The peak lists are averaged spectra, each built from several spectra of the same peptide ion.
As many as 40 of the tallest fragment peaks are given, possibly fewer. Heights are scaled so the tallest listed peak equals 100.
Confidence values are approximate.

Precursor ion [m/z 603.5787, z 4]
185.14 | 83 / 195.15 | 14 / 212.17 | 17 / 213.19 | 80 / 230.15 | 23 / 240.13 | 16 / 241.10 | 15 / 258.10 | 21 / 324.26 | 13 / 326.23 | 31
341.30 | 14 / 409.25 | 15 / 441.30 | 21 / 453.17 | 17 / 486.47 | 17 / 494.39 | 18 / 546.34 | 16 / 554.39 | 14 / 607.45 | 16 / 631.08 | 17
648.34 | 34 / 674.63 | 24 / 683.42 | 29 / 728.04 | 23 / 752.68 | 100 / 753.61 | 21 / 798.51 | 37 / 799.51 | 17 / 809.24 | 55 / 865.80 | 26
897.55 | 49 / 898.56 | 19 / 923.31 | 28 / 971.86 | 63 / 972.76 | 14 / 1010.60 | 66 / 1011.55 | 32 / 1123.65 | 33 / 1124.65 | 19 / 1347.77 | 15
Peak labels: 185.14 is a2, 195.15 is b2-18, 213.19 is b2, 324.26 is b3-17, 341.30 is b3, 441.30 is y3, 554.39 is y4, 631.08 is y10^2, 648.34 is y17^3, 674.63 is y11^2, 683.42 is y5, 752.68 is y13^2, 798.51 is y6, 799.51 is y6 13C, 809.24 is y14^2, 865.80 is y15^2, 897.55 is y7, 898.56 is y7 13C, 923.31 is y16^2, 971.86 is y17^2, 1010.60 is y8, 1011.55 is y8 13C, 1123.65 is y9, 1124.65 is y9 13C, 1347.77 is y11
Shortlist: {"LVQEPDLIGVSHLLVDEIHER": "99%"}
Molecular formula: C107H175N29O34
Explained intensity: 76%
Bond coverage: 16 of 20
Residues whose order the peaks leave open: L1-V2, G9-V10, H19-R21

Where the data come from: The sample is from Zea mays. The fragmentation method was HCD. Fragment m/z values are accurate only to about 0.5.